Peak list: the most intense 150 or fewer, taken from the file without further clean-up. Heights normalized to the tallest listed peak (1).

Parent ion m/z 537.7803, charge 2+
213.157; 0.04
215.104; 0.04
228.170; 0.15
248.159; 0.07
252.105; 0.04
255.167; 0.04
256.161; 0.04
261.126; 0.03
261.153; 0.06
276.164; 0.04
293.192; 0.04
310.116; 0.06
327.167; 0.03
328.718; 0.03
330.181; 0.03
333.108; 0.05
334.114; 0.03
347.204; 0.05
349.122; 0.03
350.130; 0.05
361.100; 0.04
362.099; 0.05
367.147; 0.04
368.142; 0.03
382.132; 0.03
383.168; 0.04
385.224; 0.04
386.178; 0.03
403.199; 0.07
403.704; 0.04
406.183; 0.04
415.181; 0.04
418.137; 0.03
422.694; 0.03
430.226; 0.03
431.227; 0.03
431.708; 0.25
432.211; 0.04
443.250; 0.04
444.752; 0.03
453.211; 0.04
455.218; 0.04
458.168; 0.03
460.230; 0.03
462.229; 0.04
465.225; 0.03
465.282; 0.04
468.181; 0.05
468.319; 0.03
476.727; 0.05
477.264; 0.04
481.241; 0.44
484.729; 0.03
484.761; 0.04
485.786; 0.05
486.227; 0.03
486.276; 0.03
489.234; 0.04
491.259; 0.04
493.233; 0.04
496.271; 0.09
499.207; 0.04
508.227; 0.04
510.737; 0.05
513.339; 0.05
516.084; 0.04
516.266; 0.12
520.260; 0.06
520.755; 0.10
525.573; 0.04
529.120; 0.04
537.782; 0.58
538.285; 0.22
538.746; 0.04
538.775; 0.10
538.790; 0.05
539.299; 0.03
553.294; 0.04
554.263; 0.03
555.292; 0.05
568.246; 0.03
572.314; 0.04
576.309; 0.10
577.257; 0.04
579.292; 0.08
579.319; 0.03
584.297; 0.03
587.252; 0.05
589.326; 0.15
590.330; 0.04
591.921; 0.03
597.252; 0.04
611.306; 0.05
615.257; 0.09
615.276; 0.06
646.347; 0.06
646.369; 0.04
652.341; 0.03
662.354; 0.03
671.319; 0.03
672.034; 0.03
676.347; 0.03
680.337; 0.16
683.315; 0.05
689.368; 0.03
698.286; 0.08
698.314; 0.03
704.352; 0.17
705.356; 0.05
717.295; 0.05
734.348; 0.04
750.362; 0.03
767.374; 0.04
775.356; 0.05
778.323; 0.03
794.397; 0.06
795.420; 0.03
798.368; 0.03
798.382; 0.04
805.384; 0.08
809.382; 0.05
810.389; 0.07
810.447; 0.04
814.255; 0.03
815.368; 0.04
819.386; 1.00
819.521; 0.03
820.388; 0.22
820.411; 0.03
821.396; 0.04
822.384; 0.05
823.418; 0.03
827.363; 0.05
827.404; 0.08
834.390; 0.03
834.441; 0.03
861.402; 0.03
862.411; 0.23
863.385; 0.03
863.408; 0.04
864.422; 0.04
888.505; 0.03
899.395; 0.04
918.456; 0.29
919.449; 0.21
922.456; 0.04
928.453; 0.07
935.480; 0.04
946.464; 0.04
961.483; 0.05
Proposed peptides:
1. (+57.02)-VVDDELATR (confidence 85%)
Modifications: carbamidomethylation on the N-terminus
Matched intensity: 25%
Protein match: Pyruvate dehydrogenase protein X component, mitochondrial (PDHX, O00330)
Measured neutral mass: 1073.546 Da
Order taken from the database: T8-R9
Peak assignments: 228.170 is a2; 256.161 is b2; 276.164 is y2; 330.181 is y3-NH3; 347.204 is y3; 443.250 is y4-NH3; 572.314 is y5-NH3; 589.326 is y5; 590.330 is y5 iso1; 597.252 is b5-H2O; 615.257 is b5; 704.352 is y6; 705.356 is y6 iso1; 819.386 is y7; 820.388 is y7 iso1; 821.396 is y7 iso2; 918.456 is y8

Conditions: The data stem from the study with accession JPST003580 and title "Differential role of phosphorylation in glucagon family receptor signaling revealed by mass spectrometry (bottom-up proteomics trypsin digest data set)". The sample under study is from Homo sapiens. Conditions of this sample: strain: FreeStyle 293-F; material: cells; treatment: vehicle (DMSO); time: 10 min. Digestion was done with trypsin.